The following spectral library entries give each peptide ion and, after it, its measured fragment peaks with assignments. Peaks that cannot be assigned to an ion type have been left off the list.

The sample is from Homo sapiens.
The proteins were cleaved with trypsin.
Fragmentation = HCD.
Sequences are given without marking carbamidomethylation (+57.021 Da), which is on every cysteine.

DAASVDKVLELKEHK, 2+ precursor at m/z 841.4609
129.102 42 y1-H2O
147.113 15 y1
159.077 54 a2
187.072 100 b2
244.129 22 internal-DK
249.098 15 internal-EH-H2O
258.109 86 b3
266.162 43 y2-H2O
267.109 27 internal-EH
284.172 74 y2
327.130 85 b4-H2O
342.203 12 internal-VLE
343.198 14 internal-VDK
345.141 65 b4
373.171 18 internal-ASVD
395.205 38 y3-H2O
413.214 36 y3
426.198 49 b5-H2O
508.291 12 internal-LKEH
541.309 36 y4
559.237 12 b6
619.862 11 y10++
654.395 44 y5
712.909 22 y12++
783.436 24 y6
786.400 39 b8
832.453 19 precursor-H2O++
878.506 17 y7-H2O
896.521 66 y7
899.484 18 b9
977.581 16 y8-H2O
995.586 53 y8
1028.531 17 b10
1123.687 28 y9
1141.620 14 b11
1238.710 53 y10
1337.769 26 y11
1398.759 14 b13
1424.813 21 y12
Conf.: 0.99

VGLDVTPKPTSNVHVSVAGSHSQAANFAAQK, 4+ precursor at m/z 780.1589
101.071 14 imm(Q)
110.071 100 imm(H)
120.081 24 imm(F)
129.102 75 a2
130.086 13 y1-NH3
147.112 21 y1
157.096 11 b2
171.112 9 internal-GL
187.107 10 internal-VS
199.107 9 internal-TP
200.102 7 internal-QA
201.123 9 internal-VT
209.140 8 internal-VH-CO
216.097 6 internal-SQ
226.154 33 internal-PK
237.134 9 internal-VH
257.160 12 y2-H2O
258.143 21 y2-NH3
270.180 6 b3
275.170 12 y2
286.139 17 internal-GLD
346.207 18 y3
357.213 8 a4
385.207 30 b4
417.245 10 y4
567.316 7 b6-H2O
636.308 7 internal-PTSNVH
678.358 8 y6
723.390 13 b14++
749.394 15 y7
770.051 7 y23+++
770.385 11 y23+++ M+1
787.385 15 y16++
820.427 17 y8
836.919 10 y17++
905.448 8 y18++
948.488 6 y9
1035.519 16 y10
1154.573 15 y23++
1209.646 8 b12
1308.711 14 b13
Conf.: 0.98